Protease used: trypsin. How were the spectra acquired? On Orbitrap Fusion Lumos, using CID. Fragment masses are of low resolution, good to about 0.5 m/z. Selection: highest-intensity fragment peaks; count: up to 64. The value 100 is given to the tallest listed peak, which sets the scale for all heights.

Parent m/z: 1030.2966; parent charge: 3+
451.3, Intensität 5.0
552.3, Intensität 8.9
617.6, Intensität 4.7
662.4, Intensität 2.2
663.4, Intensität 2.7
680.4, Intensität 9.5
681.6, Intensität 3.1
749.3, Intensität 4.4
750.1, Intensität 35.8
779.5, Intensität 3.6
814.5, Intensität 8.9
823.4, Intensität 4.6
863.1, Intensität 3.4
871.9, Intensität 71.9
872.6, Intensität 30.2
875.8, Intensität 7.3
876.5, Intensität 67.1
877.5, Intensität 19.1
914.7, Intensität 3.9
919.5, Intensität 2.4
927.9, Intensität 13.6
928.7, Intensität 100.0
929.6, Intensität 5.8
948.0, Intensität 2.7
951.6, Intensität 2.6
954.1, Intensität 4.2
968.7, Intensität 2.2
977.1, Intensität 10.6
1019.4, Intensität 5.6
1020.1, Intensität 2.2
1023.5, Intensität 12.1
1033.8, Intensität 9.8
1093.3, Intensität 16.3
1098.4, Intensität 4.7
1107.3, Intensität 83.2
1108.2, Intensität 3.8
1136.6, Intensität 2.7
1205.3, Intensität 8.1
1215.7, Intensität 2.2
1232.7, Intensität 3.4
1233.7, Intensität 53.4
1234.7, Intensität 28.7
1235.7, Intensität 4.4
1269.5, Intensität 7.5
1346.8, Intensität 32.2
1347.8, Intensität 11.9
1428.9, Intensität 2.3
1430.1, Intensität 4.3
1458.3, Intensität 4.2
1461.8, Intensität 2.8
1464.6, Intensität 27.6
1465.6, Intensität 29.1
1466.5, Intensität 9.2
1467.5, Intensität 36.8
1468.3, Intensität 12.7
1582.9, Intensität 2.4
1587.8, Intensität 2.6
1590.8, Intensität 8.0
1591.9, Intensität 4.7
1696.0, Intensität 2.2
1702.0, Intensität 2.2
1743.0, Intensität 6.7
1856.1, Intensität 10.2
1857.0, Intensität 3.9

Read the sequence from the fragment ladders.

The precursor has m/z 1030.2966 and charge 3+, which gives a neutral mass of 3087.868 Da.

y ladder (C-terminus first), start = water + proton (19.018):
y1 451.3: +432.3 = K(+304.21)
y2 552.3: +101.0 = T
y3 680.4: +128.1 = Q
y4 779.5: +99.1 = V
y5 876.5: +97.0 = P
y6 1023.5: +147.0 = F
y7 1136.6: +113.1 = L/I
y8 1233.7: +97.1 = P
y9 1346.8: +113.1 = L/I
y10 1461.8: +115.0 = D
y11 1590.8: +129.0 = E
Mass difference, last y ion to MH+: 1498.1 = a gap, not read here

From a start of one proton (1.007), the b ions read from the N-terminal end:
b? 951.6: +950.6 = a gap, not read here
b? 1743.0: +791.4 = a gap, not read here
b? 1856.1: +113.1 = L/I

b 951.6 plus y 1590.8 differs from the neutral mass plus two protons by 547.5 = maybe D + K(+304.21); order not shown

Reading, N- to C-terminus: [gap 950.6][gap 547.5]EDLPLFPVQTK[TMTpro] (unresolved stretches are given as masses). Each L may be isoleucine.

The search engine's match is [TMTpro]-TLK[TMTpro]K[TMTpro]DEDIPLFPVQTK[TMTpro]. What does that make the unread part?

Gap 950.6 -> [TMTpro]-TLK[TMTpro] (950.641)
Gap 547.5 -> K[TMTpro]D (547.329)
Calculated mass 3087.869 Da; observed 3087.868 Da.

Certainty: secure, 99%
Interpreted peaks: 451.3 is y(1), 552.3 is y(2), 680.4 is y(3), 779.5 is y(4), 876.5 is y(5), 1023.5 is y(6), 1136.6 is y(7), 1233.7 is y(8), 617.6 is y(8) 2+, 1346.8 is y(9), 1461.8 is y(10), 1590.8 is y(11), 951.6 is b(3), 750.1 is b(5) 2+, 814.5 is b(6) 2+, 1743.0 is b(7), 871.9 is b(7) 2+, 1856.1 is b(8), 928.7 is b(8) 2+, 977.1 is b(9) 2+, 1033.8 is b(10) 2+, 1107.3 is b(11) 2+, 1205.3 is b(13) 2+, 1269.5 is b(14) 2+, 662.4 is y(3)-H2O, 663.4 is y(3)-NH3, 1215.7 is y(8)-H2O, 919.5 is b(8)-H2O 2+, 877.5 is y(5) iso1, 1234.7 is y(8) iso1, 1347.8 is y(9) iso1, 1591.9 is y(11) iso1, 1857.0 is b(8) iso1